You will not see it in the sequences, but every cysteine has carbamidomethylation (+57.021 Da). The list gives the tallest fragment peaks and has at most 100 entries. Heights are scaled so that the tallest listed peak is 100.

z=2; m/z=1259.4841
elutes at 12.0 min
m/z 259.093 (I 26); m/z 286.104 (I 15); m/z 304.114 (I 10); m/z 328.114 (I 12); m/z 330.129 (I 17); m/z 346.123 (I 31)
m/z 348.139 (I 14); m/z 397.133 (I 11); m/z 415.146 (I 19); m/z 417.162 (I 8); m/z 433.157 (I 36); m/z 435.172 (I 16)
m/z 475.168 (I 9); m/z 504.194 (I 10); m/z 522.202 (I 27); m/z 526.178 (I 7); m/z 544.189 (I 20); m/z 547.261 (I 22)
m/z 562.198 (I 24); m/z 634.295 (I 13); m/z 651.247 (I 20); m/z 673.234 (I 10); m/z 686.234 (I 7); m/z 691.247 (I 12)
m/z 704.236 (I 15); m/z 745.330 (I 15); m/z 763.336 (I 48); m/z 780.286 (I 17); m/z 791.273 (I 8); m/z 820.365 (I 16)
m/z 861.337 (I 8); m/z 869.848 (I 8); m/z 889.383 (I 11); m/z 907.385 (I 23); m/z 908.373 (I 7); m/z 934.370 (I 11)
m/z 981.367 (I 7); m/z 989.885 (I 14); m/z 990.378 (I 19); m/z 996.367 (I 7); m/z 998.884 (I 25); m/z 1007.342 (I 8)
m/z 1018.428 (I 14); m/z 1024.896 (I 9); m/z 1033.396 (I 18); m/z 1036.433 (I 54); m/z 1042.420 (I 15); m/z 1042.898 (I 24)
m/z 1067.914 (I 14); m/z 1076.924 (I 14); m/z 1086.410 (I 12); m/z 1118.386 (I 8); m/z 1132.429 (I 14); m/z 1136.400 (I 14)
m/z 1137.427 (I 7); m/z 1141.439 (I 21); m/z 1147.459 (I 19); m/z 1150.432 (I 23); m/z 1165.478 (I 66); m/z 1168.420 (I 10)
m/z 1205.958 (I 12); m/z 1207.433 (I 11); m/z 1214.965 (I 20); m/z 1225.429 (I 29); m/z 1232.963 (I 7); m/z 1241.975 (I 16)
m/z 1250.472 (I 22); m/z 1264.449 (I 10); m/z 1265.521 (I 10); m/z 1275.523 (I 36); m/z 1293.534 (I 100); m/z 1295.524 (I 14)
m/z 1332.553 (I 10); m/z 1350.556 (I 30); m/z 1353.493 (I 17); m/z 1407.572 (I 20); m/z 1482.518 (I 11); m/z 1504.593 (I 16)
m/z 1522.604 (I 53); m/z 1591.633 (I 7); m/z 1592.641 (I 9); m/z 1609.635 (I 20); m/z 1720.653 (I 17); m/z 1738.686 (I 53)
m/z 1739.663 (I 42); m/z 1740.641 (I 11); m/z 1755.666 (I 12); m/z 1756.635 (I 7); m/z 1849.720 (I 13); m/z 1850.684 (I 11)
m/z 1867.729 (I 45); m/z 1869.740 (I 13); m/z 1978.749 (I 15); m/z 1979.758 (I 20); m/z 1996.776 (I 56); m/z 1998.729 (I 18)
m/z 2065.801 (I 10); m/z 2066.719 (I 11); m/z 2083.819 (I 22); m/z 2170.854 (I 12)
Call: EGGFRSEGSEEQGGDSEEESSEEA (confidence 99%)
Modifications: none | Formula: C97H144N28O51 | Calculated mass: 2516.9535 Da | Precursor mass error: +0.0 ppm | Share of listed intensity explained: 77% | Cleavages seen: 19 of 23 | Protein's organism: Myxococcus xanthus
Marked peaks: 259.093 [int(EE)]; 286.104 [int(ESS-H2O)]; 304.114 [int(ESS)]; 328.114 [int(SEE-H2O)]; 330.129 [y3-H2O]; 346.123 [int(SEE)]; 348.139 [y3]; 417.162 [y4-H2O]; 433.157 [int(EESS)]; 435.172 [y4]; 475.168 [int(SEEE)]; 504.194 [y5-H2O]; 522.202 [y5]; 547.261 [b5]; 634.295 [b6]; 651.247 [y6]; 745.330 [b7-H2O]; 763.336 [b7]; 780.286 [y7]; 820.365 [b8]; 861.337 [b17-NH3 2+]; 869.848 [b17 2+]; 889.383 [b9-H2O]; 907.385 [b9]; 934.370 [b18 2+]; 989.885 [b19-H2O 2+]; 990.378 [b19-NH3 2+]; 996.367 [y9]; 998.884 [b19 2+]; 1018.428 [b10-H2O]; 1033.396 [b20-H2O 2+]; 1036.433 [b10]; 1042.420 [b20 2+]; 1076.924 [b21-H2O 2+]; 1141.439 [b22-H2O 2+]; 1147.459 [b11-H2O]; 1150.432 [b22 2+]; 1165.478 [b11]; 1168.420 [y11]; 1205.958 [b23-H2O 2+]; 1207.433 [y12-H2O]; 1214.965 [b23 2+]; 1225.429 [y12]; 1250.472 [precursor-H2O 2+]; 1275.523 [b12-H2O]; 1293.534 [b12]; 1332.553 [b13-H2O]; 1350.556 [b13]; 1353.493 [y13]; 1407.572 [b14]; 1482.518 [y14]; 1504.593 [b15-H2O]; 1522.604 [b15]; 1591.633 [b16-H2O]; 1592.641 [b16-NH3]; 1609.635 [b16]; 1720.653 [b17-H2O]; 1738.686 [b17]; 1849.720 [b18-H2O]; 1850.684 [b18-NH3]; 1867.729 [b18]; 1978.749 [b19-H2O]; 1979.758 [b19-NH3]; 1996.776 [b19]; 2065.801 [b20-H2O]; 2083.819 [b20]; 2170.854 [b21]

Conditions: Source organism: Myxococcus xanthus DK 1622. Conditions of this sample: strain: DK1622 background; material: cells. Enzyme: trypsin. Measured on Orbitrap Exploris 480 (HCD).